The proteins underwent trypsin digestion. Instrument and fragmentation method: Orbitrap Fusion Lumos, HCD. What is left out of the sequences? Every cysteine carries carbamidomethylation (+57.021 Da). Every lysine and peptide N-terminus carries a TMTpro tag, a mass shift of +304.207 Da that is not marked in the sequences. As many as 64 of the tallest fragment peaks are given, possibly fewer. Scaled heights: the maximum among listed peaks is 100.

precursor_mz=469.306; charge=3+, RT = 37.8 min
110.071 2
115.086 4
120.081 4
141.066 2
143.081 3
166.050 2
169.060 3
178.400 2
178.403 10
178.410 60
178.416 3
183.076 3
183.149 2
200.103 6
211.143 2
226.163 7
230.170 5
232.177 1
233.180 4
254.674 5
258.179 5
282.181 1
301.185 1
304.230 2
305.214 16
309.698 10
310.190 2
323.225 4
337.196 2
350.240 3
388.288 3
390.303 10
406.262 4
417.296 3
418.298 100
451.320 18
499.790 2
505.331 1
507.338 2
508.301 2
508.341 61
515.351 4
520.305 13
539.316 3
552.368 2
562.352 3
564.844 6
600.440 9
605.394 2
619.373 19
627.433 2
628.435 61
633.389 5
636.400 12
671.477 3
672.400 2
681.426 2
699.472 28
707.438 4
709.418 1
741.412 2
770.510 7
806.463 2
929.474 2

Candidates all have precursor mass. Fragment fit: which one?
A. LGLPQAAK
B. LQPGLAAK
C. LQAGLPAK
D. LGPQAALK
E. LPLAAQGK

The answer is E, LPLAAQGK.

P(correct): 99%
Ion assignments: 115.086 internal AA-CO, 143.081 internal AA, 183.149 internal PL-CO, 200.103 internal AQ, 211.143 internal PL, 226.163 y1++, 254.674 y2++, 282.181 internal PLA, 305.214 intact tag, 310.190 y3-NH3++, 390.303 a1, 418.298 b1, 451.320 y1, 508.341 y2, 515.351 b2, 600.440 a3, 619.373 y3-NH3, 628.435 b3, 636.400 y3, 671.477 a4, 699.472 b4, 707.438 y4, 770.510 b5